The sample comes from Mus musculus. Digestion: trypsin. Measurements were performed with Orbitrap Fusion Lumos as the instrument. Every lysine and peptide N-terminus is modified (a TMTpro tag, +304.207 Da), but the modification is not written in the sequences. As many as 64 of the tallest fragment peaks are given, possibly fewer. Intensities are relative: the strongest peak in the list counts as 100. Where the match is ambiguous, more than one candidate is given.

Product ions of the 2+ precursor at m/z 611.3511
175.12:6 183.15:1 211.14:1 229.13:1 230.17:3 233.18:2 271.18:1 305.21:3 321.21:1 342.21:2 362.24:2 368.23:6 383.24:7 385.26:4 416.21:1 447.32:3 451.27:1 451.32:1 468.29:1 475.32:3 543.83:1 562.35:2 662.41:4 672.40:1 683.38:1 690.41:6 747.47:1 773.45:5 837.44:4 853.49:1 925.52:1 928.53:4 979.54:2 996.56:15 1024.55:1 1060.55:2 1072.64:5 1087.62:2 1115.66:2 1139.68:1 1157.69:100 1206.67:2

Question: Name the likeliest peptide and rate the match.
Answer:
  GISQM(ox)PLR - 0.99

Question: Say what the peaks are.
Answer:
175.12	y1
385.26	y3
362.24	b1
475.32	b2
562.35	b3
690.41	b4
837.44	b5
271.18	y2-NH3
368.23	y3-NH3
468.29	y4-CH4SO
683.38	y6-CH4SO
672.40	b4-H2O
773.45	b5-CH4SO
447.32	a2
662.41	a4
305.21	cleaved tag

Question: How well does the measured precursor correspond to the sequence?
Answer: Against the calculated m/z of 611.3509, the error is +0.4 ppm.

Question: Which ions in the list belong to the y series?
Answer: y1 and y3.

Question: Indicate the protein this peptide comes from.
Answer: Bifunctional purine biosynthesis protein ATIC (Atic, Q9CWJ9), residues 200 to 207.

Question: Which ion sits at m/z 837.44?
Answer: That's b5 at m/z 837.44, in other words the first 5 residues (GISQM), charge 1+.